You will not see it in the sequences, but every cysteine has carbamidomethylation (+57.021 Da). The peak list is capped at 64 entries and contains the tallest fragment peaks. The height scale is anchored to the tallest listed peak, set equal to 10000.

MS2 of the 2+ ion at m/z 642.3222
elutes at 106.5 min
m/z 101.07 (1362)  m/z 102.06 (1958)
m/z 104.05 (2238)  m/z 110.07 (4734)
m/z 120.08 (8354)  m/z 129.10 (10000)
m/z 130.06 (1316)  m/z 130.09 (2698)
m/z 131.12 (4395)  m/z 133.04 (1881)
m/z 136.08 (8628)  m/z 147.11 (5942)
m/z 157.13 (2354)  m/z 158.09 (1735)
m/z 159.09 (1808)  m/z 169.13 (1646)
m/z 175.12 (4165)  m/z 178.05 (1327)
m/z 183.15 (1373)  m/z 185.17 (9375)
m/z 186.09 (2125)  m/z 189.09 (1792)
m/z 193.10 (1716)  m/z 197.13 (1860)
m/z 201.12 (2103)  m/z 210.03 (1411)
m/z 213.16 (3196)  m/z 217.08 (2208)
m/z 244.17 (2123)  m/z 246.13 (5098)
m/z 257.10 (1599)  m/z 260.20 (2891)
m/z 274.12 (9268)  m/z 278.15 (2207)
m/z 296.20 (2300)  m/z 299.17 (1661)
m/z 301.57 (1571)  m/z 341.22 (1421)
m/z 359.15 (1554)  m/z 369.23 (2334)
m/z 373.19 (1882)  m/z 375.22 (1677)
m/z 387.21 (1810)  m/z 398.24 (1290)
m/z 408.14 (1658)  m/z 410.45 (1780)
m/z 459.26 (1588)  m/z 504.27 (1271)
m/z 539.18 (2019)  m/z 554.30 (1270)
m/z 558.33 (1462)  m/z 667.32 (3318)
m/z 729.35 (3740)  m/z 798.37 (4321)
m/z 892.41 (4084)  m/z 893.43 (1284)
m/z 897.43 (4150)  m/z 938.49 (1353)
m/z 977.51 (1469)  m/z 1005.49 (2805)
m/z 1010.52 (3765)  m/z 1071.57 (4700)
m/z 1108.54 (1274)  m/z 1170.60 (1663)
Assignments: 102.06 imm(E), 104.05 imm(M), 129.10 y_1-H2O, 130.09 y_1-NH3, 133.04 imm(C(cam)), 136.08 imm(Y), 147.11 y_1, 246.13 a_2, 260.20 y_2, 274.12 b_2, 373.19 int CLV, 375.22 y_3, 387.21 b_3, 408.14 int YED, 504.27 y_4, 539.18 int MYED, 667.32 y_5, 798.37 y_6, 897.43 y_7, 1010.52 y_8
Plausible peptides:
* ICLVMYEDLK, firm, 99%
Modified residues: only the fixed ones; Molecular formula: C57H94N12O17S2; Mass error: -0.2 ppm; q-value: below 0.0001; Neutral mass: 1282.630 Da; Residues whose order the peaks leave open: I1-C2

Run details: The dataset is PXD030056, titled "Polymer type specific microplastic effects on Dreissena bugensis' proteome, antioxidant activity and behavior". Sample organism: Dreissena rostriformis bugensis. Experimental condition: material: digestive gland. The proteins underwent trypsin digestion. Instrument used: Q Exactive HF-X.